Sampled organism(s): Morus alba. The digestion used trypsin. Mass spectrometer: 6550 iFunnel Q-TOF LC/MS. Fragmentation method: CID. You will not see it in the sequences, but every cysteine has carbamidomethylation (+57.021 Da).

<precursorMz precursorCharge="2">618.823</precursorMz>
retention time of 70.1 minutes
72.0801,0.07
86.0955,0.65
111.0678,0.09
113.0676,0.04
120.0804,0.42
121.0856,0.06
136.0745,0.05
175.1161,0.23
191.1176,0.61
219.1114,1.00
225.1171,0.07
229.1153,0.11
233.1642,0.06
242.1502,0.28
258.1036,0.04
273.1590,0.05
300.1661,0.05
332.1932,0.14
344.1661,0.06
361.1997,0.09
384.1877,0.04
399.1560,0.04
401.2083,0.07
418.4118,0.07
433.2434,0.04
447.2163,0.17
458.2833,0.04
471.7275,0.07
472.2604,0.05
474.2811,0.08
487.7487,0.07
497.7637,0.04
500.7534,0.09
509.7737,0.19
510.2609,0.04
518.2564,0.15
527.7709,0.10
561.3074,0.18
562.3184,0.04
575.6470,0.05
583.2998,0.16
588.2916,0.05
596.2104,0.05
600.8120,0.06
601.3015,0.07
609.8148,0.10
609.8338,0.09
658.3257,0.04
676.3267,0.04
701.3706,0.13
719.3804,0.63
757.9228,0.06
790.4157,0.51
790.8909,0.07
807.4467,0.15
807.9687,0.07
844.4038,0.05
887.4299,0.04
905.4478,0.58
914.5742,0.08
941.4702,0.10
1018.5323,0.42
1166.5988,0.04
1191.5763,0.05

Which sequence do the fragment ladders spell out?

The precursor sits at m/z 618.823 with charge 2+, so the neutral mass is 1235.631 Da.

y series from the C-terminal end, starting value H2O + H+ (19.018):
y1 175.1161: +156.0983 = R
y2 361.1997: +186.0836 = W
y3 474.2811: +113.0814 = L/I
y4 561.3074: +87.0263 = S
y6 719.3804: +158.0730 = a gap (could be A + S, or G + T, in either order)
y7 790.4157: +71.0353 = A
y8 905.4478: +115.0321 = D
y9 1018.5323: +113.0845 = L/I
What is left from the last y ion to MH+: 218.11 = a gap (could be A + F, in either order)

The b series is read from the N-terminus and starts from a proton (1.007):
b2 219.1114: +218.1041 = a gap (could be A + F, in either order)
b3 332.1932: +113.0818 = L/I
b4 447.2163: +115.0231 = D
b5 518.2564: +71.0401 = A
b7 676.3267: +158.0703 = a gap (could be A + S, or G + T, in either order)

Result: [218.1041 Da]LDA[158.0703 Da]SLWR, incomplete where a mass is shown. Leu and Ile weigh the same, so both are written L.

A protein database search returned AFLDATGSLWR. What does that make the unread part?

The gap of 218.1041 is AF, calculated 218.106.
The gap of 158.0703 is TG, calculated 158.069.
The peptide's calculated mass is 1235.630 Da.

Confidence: near certain, 99%
Peak annotations: 219.11 = b2, 86.10 = immonium L/I, 719.38 = y6, 191.12 = a2, 905.45 = y8, 790.42 = y7, 120.08 = immonium F, 1018.53 = y9, 175.12 = y1, 509.77 = y9^2, 561.31 = y4, 447.22 = b4, 583.30 = y10^2, 518.26 = b5, 332.19 = b3, 701.37 = y6-18, 229.12 = int LD, 609.81 = precursor-18^2, 500.75 = y9-18^2, 361.20 = y2, 474.28 = y3, 601.30 = b6-18, 344.17 = y2-17, 121.09 = immonium F isotope, 300.17 = int LW, 676.33 = b7, 887.43 = y8-18, 658.33 = b7-18